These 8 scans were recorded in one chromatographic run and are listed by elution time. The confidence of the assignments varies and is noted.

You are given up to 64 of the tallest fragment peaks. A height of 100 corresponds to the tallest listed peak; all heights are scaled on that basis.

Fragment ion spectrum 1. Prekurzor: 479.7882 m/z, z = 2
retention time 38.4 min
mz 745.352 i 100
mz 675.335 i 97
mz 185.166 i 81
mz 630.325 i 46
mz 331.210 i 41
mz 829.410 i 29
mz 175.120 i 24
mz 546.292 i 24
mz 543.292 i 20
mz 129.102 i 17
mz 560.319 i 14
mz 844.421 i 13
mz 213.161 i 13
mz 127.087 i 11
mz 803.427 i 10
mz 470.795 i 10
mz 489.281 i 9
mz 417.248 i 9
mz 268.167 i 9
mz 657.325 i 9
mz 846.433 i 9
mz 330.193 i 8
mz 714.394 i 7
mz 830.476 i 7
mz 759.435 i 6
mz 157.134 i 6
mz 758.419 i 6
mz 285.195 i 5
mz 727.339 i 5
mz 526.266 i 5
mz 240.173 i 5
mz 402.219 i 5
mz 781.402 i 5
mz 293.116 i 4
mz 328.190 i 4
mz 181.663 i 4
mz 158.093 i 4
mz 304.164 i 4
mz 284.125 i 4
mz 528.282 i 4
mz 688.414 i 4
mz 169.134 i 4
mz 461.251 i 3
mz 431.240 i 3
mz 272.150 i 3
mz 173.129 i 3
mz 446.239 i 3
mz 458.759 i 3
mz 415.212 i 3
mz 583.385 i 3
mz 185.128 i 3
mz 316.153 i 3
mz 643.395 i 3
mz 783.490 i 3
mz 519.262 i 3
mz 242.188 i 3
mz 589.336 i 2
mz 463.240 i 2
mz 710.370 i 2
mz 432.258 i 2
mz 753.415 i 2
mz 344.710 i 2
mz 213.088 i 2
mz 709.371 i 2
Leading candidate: KAGLVISDR, probability 90%
PTMs: none; Precursor mass error: +1.2 ppm; Protein's organism: Mycobacterium tuberculosis; Observed mass: 957.562 Da
What each peak is: 158.09 is y1-NH3 | 175.12 is y1 | 589.34 is y5 | 759.44 is y7 | 830.48 is y8
Likely interfering peptide: LVDSPDGVR, 2+, precursor 479.26. Ions: 213.16 is b2 | 331.21 is y3 | 446.24 is y4 | 543.29 is y5 | 630.33 is y6 | 745.35 is y7 | 844.42 is y8

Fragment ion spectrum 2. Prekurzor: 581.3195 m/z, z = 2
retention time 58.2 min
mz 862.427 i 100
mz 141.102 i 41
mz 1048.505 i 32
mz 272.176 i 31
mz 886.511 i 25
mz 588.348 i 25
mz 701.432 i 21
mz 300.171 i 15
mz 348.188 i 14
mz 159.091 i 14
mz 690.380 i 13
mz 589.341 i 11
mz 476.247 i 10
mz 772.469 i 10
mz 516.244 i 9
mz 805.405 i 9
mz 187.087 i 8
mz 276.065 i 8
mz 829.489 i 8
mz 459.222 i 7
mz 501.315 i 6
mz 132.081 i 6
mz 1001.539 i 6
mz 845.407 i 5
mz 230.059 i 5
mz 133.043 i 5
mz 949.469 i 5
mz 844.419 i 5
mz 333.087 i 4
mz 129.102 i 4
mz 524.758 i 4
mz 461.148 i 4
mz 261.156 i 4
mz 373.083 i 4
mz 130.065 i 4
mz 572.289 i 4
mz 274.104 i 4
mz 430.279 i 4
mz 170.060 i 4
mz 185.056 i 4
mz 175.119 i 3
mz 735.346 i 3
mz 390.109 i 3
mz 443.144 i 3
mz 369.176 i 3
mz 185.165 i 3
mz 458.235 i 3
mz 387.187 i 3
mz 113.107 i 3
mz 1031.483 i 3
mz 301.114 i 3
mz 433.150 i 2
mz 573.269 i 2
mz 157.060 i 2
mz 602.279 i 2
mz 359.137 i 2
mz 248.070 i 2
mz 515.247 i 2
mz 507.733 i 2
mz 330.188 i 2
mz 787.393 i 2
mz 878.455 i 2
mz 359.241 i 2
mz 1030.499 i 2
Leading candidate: LVTLC[Carbamidomethyl]GTGGVGK, probability 60%
Observed mass: 1160.624 Da
What each peak is: 129.10 is y1-H2O | 133.04 is Imm-C(cam) | 185.17 is a2 | 735.35 is y8 | 949.47 is y10
Likely interfering peptide: IWGDTLQSNK, 2+, precursor 581.30. Ions: 261.16 is y2 | 300.17 is b2 | 348.19 is y3 | 476.25 is y4 | 573.27 is b5 | 690.38 is y6 | 805.41 is y7 | 862.43 is y8 | 1048.51 is y9

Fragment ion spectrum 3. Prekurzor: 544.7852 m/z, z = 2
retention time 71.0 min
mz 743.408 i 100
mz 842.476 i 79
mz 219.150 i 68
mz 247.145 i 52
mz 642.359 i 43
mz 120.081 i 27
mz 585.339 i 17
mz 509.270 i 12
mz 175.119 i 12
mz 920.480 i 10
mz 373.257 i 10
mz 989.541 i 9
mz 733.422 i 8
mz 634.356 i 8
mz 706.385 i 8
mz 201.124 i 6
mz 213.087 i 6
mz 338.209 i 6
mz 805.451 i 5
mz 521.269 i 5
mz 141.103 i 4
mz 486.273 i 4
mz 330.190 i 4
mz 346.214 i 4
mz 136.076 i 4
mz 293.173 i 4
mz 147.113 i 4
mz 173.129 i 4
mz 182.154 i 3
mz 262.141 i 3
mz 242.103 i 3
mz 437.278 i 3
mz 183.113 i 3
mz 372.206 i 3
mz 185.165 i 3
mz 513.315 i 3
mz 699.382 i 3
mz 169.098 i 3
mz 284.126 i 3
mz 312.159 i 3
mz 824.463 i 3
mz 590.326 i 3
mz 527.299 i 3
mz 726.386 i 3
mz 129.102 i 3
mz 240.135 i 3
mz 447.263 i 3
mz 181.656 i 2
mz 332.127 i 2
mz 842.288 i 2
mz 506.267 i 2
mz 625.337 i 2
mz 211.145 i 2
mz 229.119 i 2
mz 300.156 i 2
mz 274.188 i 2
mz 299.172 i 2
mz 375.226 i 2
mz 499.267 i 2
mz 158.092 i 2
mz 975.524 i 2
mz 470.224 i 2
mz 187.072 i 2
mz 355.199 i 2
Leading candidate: APDVSIMIDK, probability 90%
PTMs: none; Precursor mass error: -2.3 ppm; Protein's organism: Mycobacterium tuberculosis; Observed mass: 1087.556 Da
What each peak is: 129.10 is y1-H2O | 141.10 is a2 | 147.11 is y1 | 169.10 is b2 | 262.14 is y2 | 284.13 is b3 | 375.23 is y3 | 470.22 is b5 | 506.27 is y4 | 509.27 is y9++ | 706.39 is y6 | 805.45 is y7 | 920.48 is y8
Likely interfering peptide: VFVTGPDVVR, 2+, precursor 544.81. Ions: 175.12 is y1 | 247.15 is b2 | 274.19 is y2 | 346.21 is b3 | 373.26 is y3 | 447.26 is b4 | 585.34 is y5 | 642.36 is y6 | 743.41 is y7 | 842.48 is y8 | 989.54 is y9

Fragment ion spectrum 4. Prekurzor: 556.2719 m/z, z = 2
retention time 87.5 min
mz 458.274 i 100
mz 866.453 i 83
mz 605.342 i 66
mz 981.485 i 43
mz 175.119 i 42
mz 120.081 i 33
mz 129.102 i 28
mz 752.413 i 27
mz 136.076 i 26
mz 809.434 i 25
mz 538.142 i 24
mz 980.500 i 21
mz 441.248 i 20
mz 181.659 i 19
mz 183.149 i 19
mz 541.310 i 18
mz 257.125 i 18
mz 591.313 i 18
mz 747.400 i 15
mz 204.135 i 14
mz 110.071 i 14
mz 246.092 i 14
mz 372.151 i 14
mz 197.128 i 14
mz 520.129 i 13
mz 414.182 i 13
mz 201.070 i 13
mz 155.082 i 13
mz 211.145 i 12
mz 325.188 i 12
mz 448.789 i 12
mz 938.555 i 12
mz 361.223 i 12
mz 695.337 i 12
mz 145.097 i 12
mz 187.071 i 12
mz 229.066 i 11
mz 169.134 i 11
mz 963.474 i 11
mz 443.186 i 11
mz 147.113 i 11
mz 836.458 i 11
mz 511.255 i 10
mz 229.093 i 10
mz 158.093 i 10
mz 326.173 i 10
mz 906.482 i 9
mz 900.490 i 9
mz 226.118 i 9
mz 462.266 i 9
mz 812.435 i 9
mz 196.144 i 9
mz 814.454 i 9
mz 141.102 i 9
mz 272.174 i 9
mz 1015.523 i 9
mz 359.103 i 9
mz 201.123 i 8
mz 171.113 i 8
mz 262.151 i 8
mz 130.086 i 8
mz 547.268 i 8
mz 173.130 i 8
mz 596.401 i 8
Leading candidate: MNGGFFPSVR, probability 99%
PTMs: none; Precursor mass error: +1.1 ppm; Protein's organism: Mycobacterium tuberculosis; Observed mass: 1110.529 Da
What each peak is: 120.08 is Imm-F | 158.09 is y1-NH3 | 175.12 is y1 | 229.07 is b2-NH3 | 229.09 is int NGG | 246.09 is b2 | 361.22 is y3 | 441.25 is y4-NH3 | 458.27 is y4 | 547.27 is parent-H2O++ | 605.34 is y5 | 752.41 is y6 | 809.43 is y7 | 866.45 is y8 | 963.47 is y9-NH3 | 980.50 is y9

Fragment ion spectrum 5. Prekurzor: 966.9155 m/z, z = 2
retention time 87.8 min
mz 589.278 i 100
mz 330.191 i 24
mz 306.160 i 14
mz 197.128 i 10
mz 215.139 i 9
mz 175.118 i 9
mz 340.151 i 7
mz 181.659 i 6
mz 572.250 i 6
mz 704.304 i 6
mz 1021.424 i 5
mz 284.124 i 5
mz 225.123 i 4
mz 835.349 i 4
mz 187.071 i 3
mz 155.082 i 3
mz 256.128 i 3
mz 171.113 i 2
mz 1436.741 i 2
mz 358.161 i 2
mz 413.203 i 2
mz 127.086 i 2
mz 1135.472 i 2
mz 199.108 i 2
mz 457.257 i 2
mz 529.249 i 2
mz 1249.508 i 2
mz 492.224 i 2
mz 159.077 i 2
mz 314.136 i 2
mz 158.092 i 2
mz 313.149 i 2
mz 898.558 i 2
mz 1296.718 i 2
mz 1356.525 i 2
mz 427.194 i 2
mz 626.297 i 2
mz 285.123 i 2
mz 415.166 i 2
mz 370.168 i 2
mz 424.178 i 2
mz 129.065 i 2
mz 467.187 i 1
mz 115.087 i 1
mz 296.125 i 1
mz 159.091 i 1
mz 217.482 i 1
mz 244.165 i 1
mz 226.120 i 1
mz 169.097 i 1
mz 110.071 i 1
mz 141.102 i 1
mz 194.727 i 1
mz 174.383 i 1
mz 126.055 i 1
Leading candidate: EIDAGPTNNWMDPGEMR, probability 99%
PTMs: none; Precursor mass error: +1.2 ppm; Protein's organism: Mycobacterium tuberculosis; Observed mass: 1931.816 Da
What each peak is: 127.09 is int GP-CO | 129.07 is int AG | 155.08 is int GP | 158.09 is y1-NH3 | 159.08 is int DA-CO | 159.09 is Imm-W | 171.11 is int PT-CO | 175.12 is y1 | 187.07 is int DA | 199.11 is int PT | 215.14 is a2 | 225.12 is b2-H2O | 226.12 is int AGP | 256.13 is int GPT | 284.12 is int PGE | 306.16 is y2 | 313.15 is int PTN | 340.15 is b3-H2O | 358.16 is b3 | 415.17 is int PGEM | 427.19 is int PTNN | 492.22 is y4 | 572.25 is y5-NH3 | 589.28 is y5 | 704.30 is y6 | 835.35 is y7 | 1021.42 is y8 | 1135.47 is y9 | 1249.51 is y10

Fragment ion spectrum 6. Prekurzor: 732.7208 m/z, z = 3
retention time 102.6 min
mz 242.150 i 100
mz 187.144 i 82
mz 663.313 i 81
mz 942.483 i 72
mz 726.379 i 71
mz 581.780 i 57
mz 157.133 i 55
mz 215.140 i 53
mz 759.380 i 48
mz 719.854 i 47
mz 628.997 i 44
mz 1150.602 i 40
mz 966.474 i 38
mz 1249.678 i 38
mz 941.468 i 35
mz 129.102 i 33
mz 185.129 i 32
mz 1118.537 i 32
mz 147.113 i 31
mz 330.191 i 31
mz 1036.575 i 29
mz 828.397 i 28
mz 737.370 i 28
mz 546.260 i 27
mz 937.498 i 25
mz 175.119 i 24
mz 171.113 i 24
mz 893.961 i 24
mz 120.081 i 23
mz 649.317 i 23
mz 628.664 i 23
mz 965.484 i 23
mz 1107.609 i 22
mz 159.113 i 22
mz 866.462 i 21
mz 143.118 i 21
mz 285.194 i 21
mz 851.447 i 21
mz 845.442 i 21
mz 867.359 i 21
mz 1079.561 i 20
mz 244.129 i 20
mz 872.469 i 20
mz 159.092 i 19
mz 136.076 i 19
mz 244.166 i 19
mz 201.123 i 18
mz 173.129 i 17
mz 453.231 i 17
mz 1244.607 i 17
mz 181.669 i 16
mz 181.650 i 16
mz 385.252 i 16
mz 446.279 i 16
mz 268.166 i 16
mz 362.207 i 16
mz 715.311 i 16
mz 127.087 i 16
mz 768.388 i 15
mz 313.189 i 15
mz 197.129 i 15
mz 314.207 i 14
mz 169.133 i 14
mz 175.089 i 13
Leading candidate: ALGAPPTTATAGAHADAYLWIK, probability 90%
PTMs: none; Precursor mass error: +1.4 ppm; Protein's organism: Mycobacterium tuberculosis; Observed mass: 2195.141 Da
What each peak is: 129.10 is y1-H2O | 136.08 is Imm-Y | 147.11 is y1 | 157.13 is a2 | 159.09 is Imm-W | 185.13 is b2 | 242.15 is b3 | 244.13 is int ATA | 285.19 is a4 | 313.19 is b4 | 446.28 is y3 | 845.44 is y16++ | 893.96 is y17++ | 942.48 is y18++

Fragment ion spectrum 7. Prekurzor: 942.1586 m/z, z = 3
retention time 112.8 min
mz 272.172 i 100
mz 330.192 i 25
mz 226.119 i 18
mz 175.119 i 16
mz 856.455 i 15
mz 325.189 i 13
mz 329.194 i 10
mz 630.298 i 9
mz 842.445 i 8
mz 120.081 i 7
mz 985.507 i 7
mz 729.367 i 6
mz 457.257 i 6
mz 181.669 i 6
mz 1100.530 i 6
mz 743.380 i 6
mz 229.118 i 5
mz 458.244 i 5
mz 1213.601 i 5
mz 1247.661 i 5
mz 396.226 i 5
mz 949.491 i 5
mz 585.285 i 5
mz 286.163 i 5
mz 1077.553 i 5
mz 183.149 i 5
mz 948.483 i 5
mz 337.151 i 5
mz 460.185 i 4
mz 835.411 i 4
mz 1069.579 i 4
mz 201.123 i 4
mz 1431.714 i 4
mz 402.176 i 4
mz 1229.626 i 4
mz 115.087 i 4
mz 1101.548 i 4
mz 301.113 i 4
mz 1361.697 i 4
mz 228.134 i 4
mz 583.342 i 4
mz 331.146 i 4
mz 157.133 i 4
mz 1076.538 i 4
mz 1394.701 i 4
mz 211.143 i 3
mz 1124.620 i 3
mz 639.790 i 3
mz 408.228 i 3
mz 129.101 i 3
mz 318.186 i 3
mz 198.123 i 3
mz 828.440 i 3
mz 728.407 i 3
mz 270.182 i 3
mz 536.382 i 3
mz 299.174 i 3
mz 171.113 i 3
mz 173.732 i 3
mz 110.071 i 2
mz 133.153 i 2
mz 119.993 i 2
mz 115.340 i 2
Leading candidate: IDIAC[Carbamidomethyl]GLVVQPQVAFLDEPTTGLDPR, probability 90%
PTMs: carbamidomethylation on C5; Precursor mass error: +2.2 ppm; Protein's organism: Mycobacterium tuberculosis; Observed mass: 2823.454 Da
What each peak is: 120.08 is Imm-F | 171.11 is int GL | 175.12 is y1 | 198.12 is int QP-CO | 201.12 is a2 | 226.12 is int QP | 228.13 is int VQ | 229.12 is b2 | 270.18 is int GLV | 272.17 is y2 | 299.17 is int QVA | 325.19 is int VQP | 331.15 is int C[Carbamidomethyl]GL | 396.23 is int PQVA | 460.19 is int DIAC[Carbamidomethyl] | 630.30 is b6 | 743.38 is b7 | 842.45 is b8 | 856.46 is y8 | 985.51 is y9 | 1069.58 is b10 | 1100.53 is y10 | 1213.60 is y11 | 1431.71 is y13

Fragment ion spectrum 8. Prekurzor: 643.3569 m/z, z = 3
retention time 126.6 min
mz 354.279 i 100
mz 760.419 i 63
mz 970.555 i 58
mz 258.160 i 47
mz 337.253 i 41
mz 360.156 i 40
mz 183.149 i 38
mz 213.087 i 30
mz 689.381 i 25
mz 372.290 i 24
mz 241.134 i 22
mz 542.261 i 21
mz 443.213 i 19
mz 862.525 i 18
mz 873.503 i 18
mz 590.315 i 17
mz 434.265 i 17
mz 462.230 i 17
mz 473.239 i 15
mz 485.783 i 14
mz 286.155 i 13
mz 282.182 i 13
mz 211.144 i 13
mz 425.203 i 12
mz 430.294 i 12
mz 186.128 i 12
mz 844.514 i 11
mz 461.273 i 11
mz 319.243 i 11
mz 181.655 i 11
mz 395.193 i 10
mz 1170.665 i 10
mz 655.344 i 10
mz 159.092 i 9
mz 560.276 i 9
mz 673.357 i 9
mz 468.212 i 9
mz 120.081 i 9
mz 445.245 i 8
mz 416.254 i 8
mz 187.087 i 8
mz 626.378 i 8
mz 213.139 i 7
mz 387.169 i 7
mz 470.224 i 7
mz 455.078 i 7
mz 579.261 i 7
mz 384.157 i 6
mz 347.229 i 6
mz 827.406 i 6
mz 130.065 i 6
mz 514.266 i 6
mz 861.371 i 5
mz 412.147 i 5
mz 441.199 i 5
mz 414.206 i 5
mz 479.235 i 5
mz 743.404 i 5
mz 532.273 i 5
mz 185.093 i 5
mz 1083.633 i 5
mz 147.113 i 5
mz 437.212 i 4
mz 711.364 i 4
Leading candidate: WVPDFLSLPIAVENSLK, probability 99%
PTMs: none; Precursor mass error: +1.7 ppm; Protein's organism: Mycobacterium tuberculosis; Observed mass: 1927.049 Da
What each peak is: 120.08 is Imm-F | 147.11 is y1 | 159.09 is Imm-W | 258.16 is a2 | 282.18 is int PIA | 286.16 is b2 | 347.23 is y3 | 360.16 is int PDF | 461.27 is y4 | 473.24 is int PDFL | 485.78 is y9++ | 590.32 is y5 | 673.36 is int PDFLSL | 689.38 is y6 | 760.42 is y7 | 827.41 is b7-H2O | 873.50 is y8 | 970.56 is y9 | 1083.63 is y10 | 1170.67 is y11

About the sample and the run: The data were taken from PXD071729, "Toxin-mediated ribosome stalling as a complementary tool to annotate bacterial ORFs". This one is from Mycobacterium tuberculosis H37Rv. The protease used was trypsin. Instrument = Orbitrap Eclipse.